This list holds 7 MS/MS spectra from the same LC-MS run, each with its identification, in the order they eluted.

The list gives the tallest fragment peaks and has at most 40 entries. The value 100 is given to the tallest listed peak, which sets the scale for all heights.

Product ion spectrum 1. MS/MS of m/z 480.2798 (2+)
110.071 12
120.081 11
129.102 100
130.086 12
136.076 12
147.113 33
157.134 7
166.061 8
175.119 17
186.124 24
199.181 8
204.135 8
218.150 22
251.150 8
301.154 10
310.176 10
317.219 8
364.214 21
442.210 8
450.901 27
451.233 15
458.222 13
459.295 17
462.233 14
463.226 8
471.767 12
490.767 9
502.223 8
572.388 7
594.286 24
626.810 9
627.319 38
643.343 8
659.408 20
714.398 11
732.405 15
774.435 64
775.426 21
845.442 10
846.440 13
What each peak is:
* 129.102 = y1-H2O
* 130.086 = y1-NH3
* 147.113 = y1
* 186.124 = b2
* 218.150 = y2
* 301.154 = b3
* 317.219 = y3
* 459.295 = y5
* 471.767 = p-NH3 2+
* 643.343 = b7
* 659.408 = y7
* 774.435 = y8
Candidate sequences: {"GKDSIAAVAK": "99%"}
Explained intensity: 47% | Backbone bonds with an ion: 6 of 9

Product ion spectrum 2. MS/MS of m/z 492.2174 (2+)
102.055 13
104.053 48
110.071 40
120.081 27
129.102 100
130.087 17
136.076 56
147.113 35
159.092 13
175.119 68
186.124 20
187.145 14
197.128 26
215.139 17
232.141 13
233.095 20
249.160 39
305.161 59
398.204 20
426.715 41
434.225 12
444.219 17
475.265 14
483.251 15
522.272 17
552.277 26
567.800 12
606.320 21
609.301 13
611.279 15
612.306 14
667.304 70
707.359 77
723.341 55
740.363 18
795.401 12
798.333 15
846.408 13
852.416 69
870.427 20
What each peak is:
* 102.055 = imm. E
* 104.053 = imm. M
* 136.076 = imm. Y
* 175.119 = y1
* 233.095 = a2
* 522.272 = y4
* 609.301 = y5
* 723.341 = y6
Candidate sequences: {"MENSPYSR": "99%"}
Explained intensity: 24% | Backbone bonds with an ion: 4 of 7

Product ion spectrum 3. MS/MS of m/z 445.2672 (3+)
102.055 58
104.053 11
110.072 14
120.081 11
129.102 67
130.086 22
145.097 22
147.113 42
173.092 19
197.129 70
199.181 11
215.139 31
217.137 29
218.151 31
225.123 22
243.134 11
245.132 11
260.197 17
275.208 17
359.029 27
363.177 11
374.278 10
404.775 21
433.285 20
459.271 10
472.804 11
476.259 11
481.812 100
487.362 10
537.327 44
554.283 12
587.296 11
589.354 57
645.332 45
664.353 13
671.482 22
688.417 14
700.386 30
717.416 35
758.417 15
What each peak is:
* 102.055 = a1
* 110.072 = imm. H
* 129.102 = y1-H2O
* 130.086 = y1-NH3
* 147.113 = y1
* 215.139 = a2
* 225.123 = b2-H2O
* 243.134 = b2
* 275.208 = y2
* 363.177 = int PGHA
* 374.278 = y3
* 404.775 = y7 2+
* 433.285 = y8 2+
* 476.259 = int PGHAL
* 481.812 = y9 2+
* 487.362 = y4
* 537.327 = y10-H2O 2+
* 671.482 = y6
Candidate sequences: {"ELEPGHALIVKK": "99%"}
Explained intensity: 51% | Backbone bonds with an ion: 9 of 11

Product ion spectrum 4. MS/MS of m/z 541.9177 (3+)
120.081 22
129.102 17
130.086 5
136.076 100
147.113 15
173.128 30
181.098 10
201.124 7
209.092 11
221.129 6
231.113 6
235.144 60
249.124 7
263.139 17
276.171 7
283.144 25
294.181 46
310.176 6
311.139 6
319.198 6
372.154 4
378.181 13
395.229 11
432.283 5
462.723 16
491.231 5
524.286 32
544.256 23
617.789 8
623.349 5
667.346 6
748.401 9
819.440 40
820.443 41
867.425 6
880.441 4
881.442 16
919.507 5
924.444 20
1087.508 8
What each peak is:
* 120.081 = imm. F
* 129.102 = y1-H2O
* 130.086 = y1-NH3
* 136.076 = imm. Y
* 147.113 = y1
* 209.092 = b2-H2O
* 310.176 = y2
* 372.154 = b3-H2O
* 462.723 = y8 2+
* 544.256 = y9 2+
* 617.789 = y10 2+
* 623.349 = y5
* 867.425 = y7
* 924.444 = y8
* 1087.508 = y9
Candidate sequences: {"EPYFYGDENAKYK": "99%"}
Explained intensity: 39% | Backbone bonds with an ion: 7 of 12

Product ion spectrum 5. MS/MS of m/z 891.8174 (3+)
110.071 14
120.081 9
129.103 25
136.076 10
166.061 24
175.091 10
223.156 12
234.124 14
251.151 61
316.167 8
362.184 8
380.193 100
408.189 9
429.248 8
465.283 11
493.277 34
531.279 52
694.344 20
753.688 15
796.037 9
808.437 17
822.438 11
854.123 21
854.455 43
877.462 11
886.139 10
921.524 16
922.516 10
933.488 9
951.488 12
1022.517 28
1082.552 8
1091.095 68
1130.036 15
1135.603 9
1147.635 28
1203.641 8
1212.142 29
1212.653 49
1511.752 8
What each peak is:
* 110.071 = imm. H
* 120.081 = imm. F
* 129.103 = y1-H2O
* 136.076 = imm. Y
* 223.156 = a2
* 251.151 = b2
* 316.167 = int PFA
* 362.184 = b3-H2O
* 380.193 = b3
* 429.248 = int LPFA
* 465.283 = a4
* 493.277 = b4
* 531.279 = y5
* 694.344 = y6
* 808.437 = b7
* 822.438 = y7
* 854.123 = y22 3+
* 854.455 = y22 3+ isotope
* 886.139 = p-NH3 3+
* 921.524 = b8
* 951.488 = y8
* 1022.517 = y9
* 1091.095 = y19 2+
* 1135.603 = y10
* 1147.635 = y20 2+
* 1203.641 = y21-NH3 2+
* 1212.142 = y21 2+
* 1212.653 = y21 2+ isotope
* 1511.752 = y13
Candidate sequences: {"IHELPFAIKLNDFIAEKYPGTEK": "99%"}
Explained intensity: 85% | Backbone bonds with an ion: 13 of 22

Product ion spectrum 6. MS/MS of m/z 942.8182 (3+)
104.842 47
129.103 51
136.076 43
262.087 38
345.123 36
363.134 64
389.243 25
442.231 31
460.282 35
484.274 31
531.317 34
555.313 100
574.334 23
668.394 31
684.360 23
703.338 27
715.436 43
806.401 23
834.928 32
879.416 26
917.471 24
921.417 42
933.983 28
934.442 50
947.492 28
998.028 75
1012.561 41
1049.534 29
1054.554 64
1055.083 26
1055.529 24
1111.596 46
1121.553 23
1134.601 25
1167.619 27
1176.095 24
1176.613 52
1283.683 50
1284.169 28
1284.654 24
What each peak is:
* 129.103 = y1-H2O
* 262.087 = b2
* 345.123 = b3-H2O
* 363.134 = b3
* 460.282 = y4
* 574.334 = y5
* 684.360 = y12 2+
* 834.928 = y15 2+
* 917.471 = y8
* 998.028 = y18 2+
* 1054.554 = y19 2+
* 1111.596 = y20 2+
* 1167.619 = y10
* 1176.095 = y21 2+
Candidate sequences: {"C[+71.0371]STLENLLNVSDVVTLHIDDNKANK": "90%"}

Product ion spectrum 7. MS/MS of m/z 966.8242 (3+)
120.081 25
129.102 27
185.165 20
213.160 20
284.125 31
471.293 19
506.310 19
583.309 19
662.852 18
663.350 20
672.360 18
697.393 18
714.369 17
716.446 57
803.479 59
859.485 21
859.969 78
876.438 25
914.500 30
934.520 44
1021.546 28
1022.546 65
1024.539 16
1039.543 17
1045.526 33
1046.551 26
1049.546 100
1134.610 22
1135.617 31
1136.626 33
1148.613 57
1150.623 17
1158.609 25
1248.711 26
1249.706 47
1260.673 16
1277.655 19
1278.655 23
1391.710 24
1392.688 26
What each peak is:
* 120.081 = imm. F
* 185.165 = a2
* 213.160 = b2
* 506.310 = y4
* 716.446 = y6
* 803.479 = y7
* 914.500 = b9
* 934.520 = y8
* 1045.526 = b10
* 1049.546 = y9
* 1148.613 = y10
* 1158.609 = b11
* 1277.655 = y11
* 1278.655 = y11 isotope
* 1391.710 = y12
Candidate sequences: {"LVSAKNETAMLTTFNEVDMSPIFALR": "90%"}
Explained intensity: 45% | Backbone bonds with an ion: 12 of 25

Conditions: Species in the dataset: Cellulophaga lytica and Pseudosulfitobacter pseudonitzschiae. Cells harvested from RMAR agar plates, lysed in SDS/DTT buffer by sonication, digested using protein aggregation capture on microparticles; nano-LC (nLC1000) Orbitrap Exploris 480 data-dependent MS/MS, label-free quantification with MaxQuant. The sample: material: cells from agar colonies; medium: RMAR agar (1.2% agar). Digestion protease: trypsin. Instrument: Orbitrap Exploris 480 (fragmentation by HCD).